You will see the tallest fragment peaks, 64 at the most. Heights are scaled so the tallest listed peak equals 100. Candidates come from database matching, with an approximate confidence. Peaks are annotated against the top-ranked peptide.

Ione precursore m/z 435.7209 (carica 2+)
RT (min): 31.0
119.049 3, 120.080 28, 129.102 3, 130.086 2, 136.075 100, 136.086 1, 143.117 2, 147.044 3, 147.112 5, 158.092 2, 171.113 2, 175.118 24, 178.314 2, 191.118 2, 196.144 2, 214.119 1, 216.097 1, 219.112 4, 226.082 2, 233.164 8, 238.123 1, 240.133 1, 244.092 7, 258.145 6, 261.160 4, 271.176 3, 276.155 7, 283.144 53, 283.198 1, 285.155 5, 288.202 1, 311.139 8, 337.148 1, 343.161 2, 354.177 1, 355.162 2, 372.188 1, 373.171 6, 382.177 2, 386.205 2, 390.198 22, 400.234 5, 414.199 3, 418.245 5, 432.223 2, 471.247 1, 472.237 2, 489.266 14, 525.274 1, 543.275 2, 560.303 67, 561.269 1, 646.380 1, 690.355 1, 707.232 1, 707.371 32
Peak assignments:
147.112 y1 +K
276.155 y2 +E
390.198 y3 +N
489.266 y4 +V
560.303 y5 +A
707.371 y6 +F
311.139 b2 +YF
382.177 b3 +A
129.102 y1-18
130.086 y1-17
258.145 y2-18
372.188 y3-18
373.171 y3-17
472.237 y4-17
543.275 y5-17
283.144 a2
354.177 a3
143.117 int(AV-28)
171.113 int(AV)
191.118 int(FA-28)
214.119 int(VN)
216.097 int(NE-28)
219.112 int(FA)
226.082 int(NE-18)
244.092 int(NE)
285.155 int(AVN)
343.161 int(VNE)
414.199 int(AVNE)
432.223 int(FAVN)
120.080 imm. F
136.075 imm. Y
Peptide: YFAVNEK
How sure: 99%
Elemental formula: C41H59N9O12 | Monoisotopic mass: 869.4283 Da | Mass error: -1.2 ppm | Intensity explained: 84% | Bonds covered: 6 of 6 | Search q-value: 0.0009 | Protein: Mitochondrial import inner membrane translocase subunit (FGENESH: predicted gene_1.218, A0A061AEZ8) | Organism: Rhodotorula toruloides

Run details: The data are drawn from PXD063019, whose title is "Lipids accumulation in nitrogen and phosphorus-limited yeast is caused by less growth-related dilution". Species listed for the study: Yarrowia lipolytica and Rhodotorula toruloides. Experimental condition: strain: IFO0880; material: cells; method: label-free data-dependent acquisition, Orbitrap Fusion Lumos. The proteins were cleaved with trypsin. Ion dissociation was performed by HCD.